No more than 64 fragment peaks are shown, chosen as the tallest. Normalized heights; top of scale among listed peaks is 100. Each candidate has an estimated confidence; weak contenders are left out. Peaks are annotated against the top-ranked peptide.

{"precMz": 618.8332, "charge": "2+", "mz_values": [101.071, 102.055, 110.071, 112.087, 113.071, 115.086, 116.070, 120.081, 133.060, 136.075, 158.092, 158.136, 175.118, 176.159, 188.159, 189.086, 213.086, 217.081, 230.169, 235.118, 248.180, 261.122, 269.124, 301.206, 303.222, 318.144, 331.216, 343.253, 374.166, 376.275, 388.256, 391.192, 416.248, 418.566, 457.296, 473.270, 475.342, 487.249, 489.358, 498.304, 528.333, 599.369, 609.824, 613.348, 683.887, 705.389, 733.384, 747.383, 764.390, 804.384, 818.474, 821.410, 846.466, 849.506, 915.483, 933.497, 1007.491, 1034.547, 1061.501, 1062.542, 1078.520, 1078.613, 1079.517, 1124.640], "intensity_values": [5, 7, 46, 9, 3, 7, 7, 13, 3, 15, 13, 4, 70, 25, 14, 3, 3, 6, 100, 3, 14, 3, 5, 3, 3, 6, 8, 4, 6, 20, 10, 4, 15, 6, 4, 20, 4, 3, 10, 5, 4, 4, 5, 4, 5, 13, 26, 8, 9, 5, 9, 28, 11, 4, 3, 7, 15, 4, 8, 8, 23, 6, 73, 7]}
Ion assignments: 175.118 y1 +R | 391.192 y3 +SE | 764.390 y6 +PYL | 821.410 y7 +G | 416.248 b1 +(+229.16)-W | 473.270 b2 +G | 733.384 b4 +PY | 846.466 b5 +L | 933.497 b6 +S | 1062.542 b7 +E | 158.092 y1-NH3 | 374.166 y3-NH3 | 487.249 y4-NH3 | 804.384 y7-NH3 | 915.483 b6-H2O | 388.256 a1 | 705.389 a4 | 818.474 a5 | 1034.547 a7 | 609.824 p-H2O++ | 318.144 GPY internal | 102.055 imm(E) | 112.087 imm(R-NH3) | 136.075 imm(Y) | 230.169 cleaved tag
Candidate: (+229.16)-WGPYLSER (confidence 0.99)
Modifications: a TMT 6/10/11-plex tag on the N-terminus
Chemical formula: C55[13C]4H86N13[15N]O15
Precursor error: +1.4 ppm
Share of listed intensity explained: 51%
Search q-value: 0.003
Residues whose order the peaks leave open: P3-Y4

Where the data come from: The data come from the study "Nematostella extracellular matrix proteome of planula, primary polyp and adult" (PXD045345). Origin (species): Nematostella vectensis. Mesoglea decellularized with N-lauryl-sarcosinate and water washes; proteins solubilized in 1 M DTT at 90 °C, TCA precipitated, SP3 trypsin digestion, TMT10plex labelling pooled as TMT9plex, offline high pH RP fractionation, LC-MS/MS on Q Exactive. Sample conditions: material: decellularized mesoglea (extracellular matrix). The digesting enzyme was trypsin. Tandem mass spectra were obtained on Q Exactive.